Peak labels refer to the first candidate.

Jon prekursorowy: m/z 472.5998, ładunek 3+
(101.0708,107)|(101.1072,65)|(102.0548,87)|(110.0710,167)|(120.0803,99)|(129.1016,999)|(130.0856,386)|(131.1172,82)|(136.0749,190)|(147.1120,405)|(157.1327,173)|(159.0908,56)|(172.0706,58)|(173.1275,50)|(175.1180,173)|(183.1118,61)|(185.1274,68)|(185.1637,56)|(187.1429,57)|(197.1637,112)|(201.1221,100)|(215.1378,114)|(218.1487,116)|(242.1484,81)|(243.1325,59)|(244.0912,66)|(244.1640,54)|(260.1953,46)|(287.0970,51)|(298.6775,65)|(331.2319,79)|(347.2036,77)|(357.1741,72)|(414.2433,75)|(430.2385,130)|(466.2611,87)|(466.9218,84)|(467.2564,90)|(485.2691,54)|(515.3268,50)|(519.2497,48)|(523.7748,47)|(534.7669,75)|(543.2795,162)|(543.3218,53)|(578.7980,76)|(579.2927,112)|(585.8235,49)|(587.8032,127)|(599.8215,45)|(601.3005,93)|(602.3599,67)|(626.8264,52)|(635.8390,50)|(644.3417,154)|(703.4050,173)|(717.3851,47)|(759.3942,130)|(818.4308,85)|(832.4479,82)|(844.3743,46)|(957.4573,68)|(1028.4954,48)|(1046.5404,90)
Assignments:
129.10 → y1-H2O
147.11 → y1
130.09 → y1-NH3
543.28 → b9²⁺
644.34 → y11²⁺
587.80 → y10²⁺
218.15 → y2
579.29 → y10-NH3²⁺
101.07 → imm. Q
201.12 → y2-NH3
467.26 → b4-H2O
1046.54 → y9
466.26 → y8²⁺
818.43 → y7
466.92 → parent-NH3³⁺
331.23 → y3
578.80 → y10-H2O²⁺
534.77 → b9-NH3²⁺
357.17 → internal-LQD
602.36 → y5
101.11 → a1
485.27 → b4
626.83 → b11-NH3²⁺
523.77 → y9²⁺
717.39 → y6
599.82 → b10²⁺
Best candidate: KLQDLTDRDLAK (high, 99%)
PTMs: none; Precursor mass error: -0.3 ppm; Explained intensity: 54%; Bond coverage: 10 of 11; Protein: Hypoxia up-regulated protein 1 (HYOU1, A0A671VD86); Protein positions: 706-717; Precursor neutral mass: 1414.778 Da

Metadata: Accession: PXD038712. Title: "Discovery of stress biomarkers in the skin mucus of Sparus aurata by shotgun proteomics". The sample derives from Sparus aurata. Conditions of this sample: material: skin mucus; treatment: hypoxia. Digestion enzyme: trypsin. Instrument: Q Exactive.